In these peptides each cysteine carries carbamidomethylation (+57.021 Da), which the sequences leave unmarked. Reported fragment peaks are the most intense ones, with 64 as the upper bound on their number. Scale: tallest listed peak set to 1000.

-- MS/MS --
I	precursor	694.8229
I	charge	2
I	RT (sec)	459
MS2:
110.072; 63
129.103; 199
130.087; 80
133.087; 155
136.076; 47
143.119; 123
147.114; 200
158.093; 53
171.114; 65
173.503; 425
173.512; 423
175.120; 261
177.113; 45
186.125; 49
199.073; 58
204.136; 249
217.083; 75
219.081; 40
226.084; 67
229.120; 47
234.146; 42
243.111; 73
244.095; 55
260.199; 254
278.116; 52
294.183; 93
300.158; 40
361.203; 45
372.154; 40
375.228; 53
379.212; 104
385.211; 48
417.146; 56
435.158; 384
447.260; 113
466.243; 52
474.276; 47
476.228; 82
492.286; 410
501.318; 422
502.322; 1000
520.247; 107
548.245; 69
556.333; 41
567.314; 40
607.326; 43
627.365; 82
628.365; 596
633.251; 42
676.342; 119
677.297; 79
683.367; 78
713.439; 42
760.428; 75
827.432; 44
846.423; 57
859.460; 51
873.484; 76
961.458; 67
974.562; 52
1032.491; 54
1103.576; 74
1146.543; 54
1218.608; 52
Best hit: NQNADYGHNISR
Assignment confidence: probable
Modified residues: none
Calculated monoisotopic mass: 1387.6229 Da
Matched intensity: 11%
Bonds covered: 7 of 11
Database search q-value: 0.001
Protein: Adenylate cyclase (CYR1, P08678)
Location: 1396-1407
Taxon: Saccharomyces cerevisiae
Peak annotations: immonium H at 110.07 | immonium Y at 136.08 | y1-NH3 at 158.09 | y1 at 175.12 | b2-NH3 at 226.08 | b2 at 243.11 | y3 at 375.23 | y6 at 683.37 | y7 at 846.42 | y8 at 961.46 | y9 at 1032.49 | y10 at 1146.54

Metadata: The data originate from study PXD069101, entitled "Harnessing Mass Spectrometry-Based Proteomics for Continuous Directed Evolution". Source species: Saccharomyces cerevisiae. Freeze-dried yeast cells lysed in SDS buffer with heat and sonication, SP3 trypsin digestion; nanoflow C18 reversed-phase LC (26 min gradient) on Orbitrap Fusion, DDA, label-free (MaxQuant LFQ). Digest: trypsin. Fragmentation by HCD.